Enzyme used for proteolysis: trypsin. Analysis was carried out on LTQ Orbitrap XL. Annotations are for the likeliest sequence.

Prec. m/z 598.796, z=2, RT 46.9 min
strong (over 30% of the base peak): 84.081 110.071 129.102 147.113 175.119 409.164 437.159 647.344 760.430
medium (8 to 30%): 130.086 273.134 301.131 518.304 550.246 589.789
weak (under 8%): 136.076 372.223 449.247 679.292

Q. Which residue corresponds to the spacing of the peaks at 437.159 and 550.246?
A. The spacing of 113.087 matches leucine or isoleucine (L/I), whose residue mass is 113.084.

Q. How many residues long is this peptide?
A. 10 residues long.

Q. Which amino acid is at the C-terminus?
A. Arginine, written R.

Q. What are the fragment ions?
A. imm. H (110.071) | b4 (437.159) | y5 (647.344) | y1 (175.119) | y6 (760.430) | imm. K-NH3 (84.081) | a4 (409.164) | y4 (518.304) | parent-H2O^2 (589.789) | b5 (550.246) | y7^2 (449.247) | b6 (679.292)

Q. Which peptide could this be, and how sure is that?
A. [-17.0265]-QMGHLESQKR (0.99)